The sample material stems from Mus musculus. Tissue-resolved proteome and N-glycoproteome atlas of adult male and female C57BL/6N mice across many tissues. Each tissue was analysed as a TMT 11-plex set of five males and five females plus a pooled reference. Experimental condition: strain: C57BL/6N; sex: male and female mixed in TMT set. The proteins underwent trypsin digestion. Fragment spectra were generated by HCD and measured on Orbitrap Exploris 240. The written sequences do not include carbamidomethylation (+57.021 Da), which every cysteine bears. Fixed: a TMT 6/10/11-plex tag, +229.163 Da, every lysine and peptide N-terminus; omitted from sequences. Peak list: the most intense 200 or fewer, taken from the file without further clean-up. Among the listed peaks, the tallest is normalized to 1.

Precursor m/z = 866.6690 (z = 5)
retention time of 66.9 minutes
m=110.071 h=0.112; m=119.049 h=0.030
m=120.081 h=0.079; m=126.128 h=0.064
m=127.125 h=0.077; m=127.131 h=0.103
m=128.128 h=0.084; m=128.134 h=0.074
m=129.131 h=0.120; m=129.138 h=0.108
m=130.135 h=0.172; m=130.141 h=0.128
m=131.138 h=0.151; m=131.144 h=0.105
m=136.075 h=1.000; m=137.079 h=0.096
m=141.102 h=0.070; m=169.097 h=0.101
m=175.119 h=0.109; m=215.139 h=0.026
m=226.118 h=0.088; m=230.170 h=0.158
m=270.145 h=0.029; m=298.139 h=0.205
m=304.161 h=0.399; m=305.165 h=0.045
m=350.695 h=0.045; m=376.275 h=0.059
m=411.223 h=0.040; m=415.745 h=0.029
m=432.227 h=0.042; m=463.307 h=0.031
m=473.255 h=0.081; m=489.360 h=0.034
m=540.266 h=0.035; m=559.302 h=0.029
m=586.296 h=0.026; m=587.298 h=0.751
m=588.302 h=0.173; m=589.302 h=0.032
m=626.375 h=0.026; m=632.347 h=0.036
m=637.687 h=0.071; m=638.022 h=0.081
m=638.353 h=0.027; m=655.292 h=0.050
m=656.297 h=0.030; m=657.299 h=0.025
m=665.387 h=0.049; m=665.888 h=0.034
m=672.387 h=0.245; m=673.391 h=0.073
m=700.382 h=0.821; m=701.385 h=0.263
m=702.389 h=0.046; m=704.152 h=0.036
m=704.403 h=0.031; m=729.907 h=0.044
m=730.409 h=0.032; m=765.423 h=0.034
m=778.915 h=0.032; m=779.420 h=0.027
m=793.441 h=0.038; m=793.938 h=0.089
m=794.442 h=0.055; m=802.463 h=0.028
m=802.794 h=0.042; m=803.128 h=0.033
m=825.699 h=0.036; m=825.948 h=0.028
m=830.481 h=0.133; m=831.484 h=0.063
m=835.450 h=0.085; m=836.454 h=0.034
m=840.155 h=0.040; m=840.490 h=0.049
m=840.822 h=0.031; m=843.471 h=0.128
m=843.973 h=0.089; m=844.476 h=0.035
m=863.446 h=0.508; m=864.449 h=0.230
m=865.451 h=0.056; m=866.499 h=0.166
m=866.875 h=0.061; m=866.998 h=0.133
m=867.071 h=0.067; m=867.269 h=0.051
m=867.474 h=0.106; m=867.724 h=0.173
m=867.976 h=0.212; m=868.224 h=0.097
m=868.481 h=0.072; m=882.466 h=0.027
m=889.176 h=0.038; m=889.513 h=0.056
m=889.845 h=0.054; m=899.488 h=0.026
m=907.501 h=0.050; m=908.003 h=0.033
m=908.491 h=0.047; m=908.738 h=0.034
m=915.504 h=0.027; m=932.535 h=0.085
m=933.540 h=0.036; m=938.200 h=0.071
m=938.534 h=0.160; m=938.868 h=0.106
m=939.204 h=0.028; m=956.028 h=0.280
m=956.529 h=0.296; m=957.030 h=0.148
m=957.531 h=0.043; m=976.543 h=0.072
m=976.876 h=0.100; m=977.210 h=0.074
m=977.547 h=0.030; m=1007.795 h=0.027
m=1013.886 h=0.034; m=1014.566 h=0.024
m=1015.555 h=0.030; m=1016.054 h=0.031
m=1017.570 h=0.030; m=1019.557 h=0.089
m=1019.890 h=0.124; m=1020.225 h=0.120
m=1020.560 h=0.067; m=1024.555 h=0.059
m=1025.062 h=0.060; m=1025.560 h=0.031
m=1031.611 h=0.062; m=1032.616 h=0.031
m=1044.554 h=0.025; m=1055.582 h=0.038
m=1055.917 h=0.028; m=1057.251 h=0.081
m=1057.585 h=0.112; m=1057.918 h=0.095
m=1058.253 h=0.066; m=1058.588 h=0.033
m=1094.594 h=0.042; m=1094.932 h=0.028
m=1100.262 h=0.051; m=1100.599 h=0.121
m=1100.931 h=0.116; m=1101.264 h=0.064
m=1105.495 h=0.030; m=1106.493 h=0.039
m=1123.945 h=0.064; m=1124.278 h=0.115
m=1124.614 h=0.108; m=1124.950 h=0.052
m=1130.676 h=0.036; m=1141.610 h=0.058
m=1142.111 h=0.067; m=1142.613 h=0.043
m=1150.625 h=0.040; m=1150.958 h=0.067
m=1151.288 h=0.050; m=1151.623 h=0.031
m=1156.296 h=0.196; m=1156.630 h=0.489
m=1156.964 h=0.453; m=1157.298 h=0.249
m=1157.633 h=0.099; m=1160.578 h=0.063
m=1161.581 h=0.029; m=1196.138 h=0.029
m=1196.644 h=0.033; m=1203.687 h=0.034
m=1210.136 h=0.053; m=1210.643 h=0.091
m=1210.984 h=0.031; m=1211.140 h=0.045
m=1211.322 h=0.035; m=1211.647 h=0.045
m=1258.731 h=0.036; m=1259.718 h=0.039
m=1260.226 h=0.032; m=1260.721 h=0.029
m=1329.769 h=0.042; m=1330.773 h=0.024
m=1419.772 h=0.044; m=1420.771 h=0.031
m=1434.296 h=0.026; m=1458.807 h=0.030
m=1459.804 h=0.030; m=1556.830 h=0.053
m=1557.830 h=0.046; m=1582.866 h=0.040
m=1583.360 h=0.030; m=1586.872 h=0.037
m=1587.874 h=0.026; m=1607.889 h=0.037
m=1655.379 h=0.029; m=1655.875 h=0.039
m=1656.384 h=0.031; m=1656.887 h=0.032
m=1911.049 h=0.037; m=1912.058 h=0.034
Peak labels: 175.119: y1 +R; 304.161: y2 +E; 932.535: y6; 1031.611: y7 +V; 1130.676: y8 +V; 1258.731: y9 +Q; 1329.769: y10 +A; 665.387: y10^2+; 1458.807: y11 +E; 729.907: y11^2+; 1586.872: y12 +Q; 793.938: y12^2+; 843.471: y13^2+ +V; 907.501: y14^2+ +Q; 1911.049: y15 +P; 956.028: y15^2+; 637.687: y15^3+; 1024.555: y16^2+ +H; 802.463: y17^3+ +K; 1259.718: y18^2+ +L; 840.155: y18^3+; 889.176: y19^3+ +F; 938.200: y20^3+ +F; 976.543: y21^3+ +D; 1019.557: y22^3+ +E; 1057.251: y23^3+ +L; 1123.945: y25^3+ +AE; 1156.296: y26^3+ +P; 1210.643: y27^3+ +Y; 473.255: b3 +GGE; 587.298: b4 +N; 700.382: b5 +I; 863.446: b6 +Y; 1160.578: b9 +PAE; 1141.610: b16^2+; 1210.136: b17^2+ +H; 915.504: y6-NH3; 1015.555: y16-H2O^2+; 559.302: a4; 672.387: a5; 835.450: a6; 141.102: internal-PA-CO; 169.097: internal-PA; 226.118: internal-PQ; 298.139: internal-PAE; 411.223: internal-PAEL; 540.266: internal-PAELE; 655.292: internal-PAELED; 110.071: imm H; 120.081: imm F; 136.075: imm Y; 230.170: intact tag; 126.128: reporter ion; 127.125: reporter ion; 127.131: reporter ion; 128.128: reporter ion; 128.134: reporter ion; 129.131: reporter ion; 129.138: reporter ion; 130.135: reporter ion; 130.141: reporter ion; 131.138: reporter ion; 131.144: reporter ion; 137.079: imm Y isotope; 305.165: y2 isotope; 588.302: b4 isotope; 589.302: b4 2nd isotope; 638.022: y15^3+ isotope; 638.353: y15^3+ 2nd isotope; 656.297: internal-PAELED isotope; 657.299: internal-PAELED 2nd isotope; 665.888: y10^2+ isotope; 673.391: a5 isotope; 701.385: b5 isotope; 702.389: b5 2nd isotope; 730.409: y11^2+ isotope; 794.442: y12^2+ isotope; 802.794: y17^3+ isotope; 803.128: y17^3+ 2nd isotope; 836.454: a6 isotope; 840.490: y18^3+ isotope; 840.822: y18^3+ 2nd isotope; 843.973: y13^2+ isotope; 844.476: y13^2+ 2nd isotope; 864.449: b6 isotope; 865.451: b6 2nd isotope; 889.513: y19^3+ isotope; 889.845: y19^3+ 2nd isotope; 908.003: y14^2+ isotope; 933.540: y6 isotope; 938.534: y20^3+ isotope; 938.868: y20^3+ 2nd isotope; 939.204: y20^3+ 3rd isotope; 956.529: y15^2+ isotope; 957.030: y15^2+ 2nd isotope; 957.531: y15^2+ 3rd isotope; 976.876: y21^3+ isotope; 977.210: y21^3+ 2nd isotope; 977.547: y21^3+ 3rd isotope; 1016.054: y16-H2O^2+ isotope; 1019.890: y22^3+ isotope; 1020.225: y22^3+ 2nd isotope; 1020.560: y22^3+ 3rd isotope; 1025.062: y16^2+ isotope; 1025.560: y16^2+ 2nd isotope; 1032.616: y7 isotope; 1057.585: y23^3+ isotope; 1057.918: y23^3+ 2nd isotope; 1058.253: y23^3+ 3rd isotope; 1124.278: y25^3+ isotope; 1124.614: y25^3+ 2nd isotope; 1124.950: y25^3+ 3rd isotope; 1142.111: b16^2+ isotope; 1142.613: b16^2+ 2nd isotope; 1156.630: y26^3+ isotope; 1156.964: y26^3+ 2nd isotope; 1157.298: y26^3+ 3rd isotope; 1161.581: b9 isotope; 1210.984: y27^3+ isotope; 1211.322: y27^3+ 2nd isotope; 1211.647: y27^3+ 3rd isotope; 1260.226: y18^2+ isotope; 1260.721: y18^2+ 2nd isotope; 1330.773: y10 isotope; 1459.804: y11 isotope; 1587.874: y12 isotope; 1912.058: y15 isotope
Call: GGENIYPAELEDFFLKHPQVQEAQVVGVKDER (0.99)
Modifications: only the fixed ones
Molecular formula: C187[13C]12H309N46[15N]3O58
Theoretical neutral mass: 4328.3050 Da
Mass error: +0.8 ppm
Matched intensity: 79%
Source protein: Medium-chain acyl-CoA ligase ACSF2, mitochondrial (Acsf2, Q8VCW8)
Position in protein: 516-547